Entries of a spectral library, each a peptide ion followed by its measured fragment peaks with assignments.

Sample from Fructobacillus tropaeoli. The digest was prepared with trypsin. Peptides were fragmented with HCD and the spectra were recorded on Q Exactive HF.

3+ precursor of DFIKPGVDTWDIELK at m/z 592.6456
56.050 29
70.066 165 imm(P)
72.081 183 imm(V)
74.061 180 y1^2+
84.045 30 imm(E-H2O)
84.081 260 imm(K-NH3)
86.091 25
86.097 545 imm(L/I)
88.040 81 a1
89.060 81
102.055 22 imm(E)
120.081 256 imm(F)
129.091 24
129.102 755 y1-H2O
129.113 20
130.066 85
130.087 77 y1-NH3
132.081 40
133.086 52
136.075 25
144.065 25
147.113 143 y1
155.082 68 PG internal
159.078 24
159.092 346 imm(W)
172.075 26
172.108 25
175.087 119
183.150 25
187.086 22
189.086 37
190.086 41
197.165 21
201.123 62 DI-CO internal
217.097 62
218.080 22
226.155 26 KP internal
229.118 60 DI internal
235.108 999 a2
242.186 87 y2-H2O
243.132 38 IE internal
254.149 63 PGV internal
260.138 45 TW-CO internal
260.197 195 y2
263.103 255 b2
288.136 21 TW internal
302.115 30 WD internal
303.726 80
358.161 71 DIE internal
369.177 141 PGVD internal
371.228 76 y3-H2O
376.185 44 b3
382.244 40 KPGV internal
389.238 53 y3
403.161 25 DTW internal
413.526 23
452.212 24
497.272 34
502.321 94 y4
598.317 25
610.355 35
617.350 152 y5
658.354 26 b6
803.428 24 y6
Chance of being right: 99%